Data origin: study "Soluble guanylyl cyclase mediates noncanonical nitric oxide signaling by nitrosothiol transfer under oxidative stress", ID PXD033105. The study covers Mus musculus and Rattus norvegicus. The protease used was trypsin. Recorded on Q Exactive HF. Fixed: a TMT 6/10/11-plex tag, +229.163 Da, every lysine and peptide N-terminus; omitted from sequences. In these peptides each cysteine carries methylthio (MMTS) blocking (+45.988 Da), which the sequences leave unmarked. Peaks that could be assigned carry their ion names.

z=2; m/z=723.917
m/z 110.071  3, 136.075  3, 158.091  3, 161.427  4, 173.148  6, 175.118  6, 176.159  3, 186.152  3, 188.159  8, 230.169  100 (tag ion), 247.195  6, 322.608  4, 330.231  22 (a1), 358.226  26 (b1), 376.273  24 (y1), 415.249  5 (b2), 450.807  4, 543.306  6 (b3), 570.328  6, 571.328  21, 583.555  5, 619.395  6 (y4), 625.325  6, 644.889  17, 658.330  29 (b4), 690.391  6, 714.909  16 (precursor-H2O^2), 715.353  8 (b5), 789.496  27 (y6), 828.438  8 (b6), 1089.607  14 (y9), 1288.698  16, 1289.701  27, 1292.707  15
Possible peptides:
* QGQDGLSGVK [99%]
Modified residues: only the fixed ones; Share of listed intensity explained: 63%; Bond coverage: 7 of 9; Source protein: Endoplasmic reticulum resident protein 29 (Erp29, P52555); Residues: 183-192; Organism: Rattus norvegicus; Neutral mass: 1445.819 Da; Order not fixed by the main ion series: S7-V9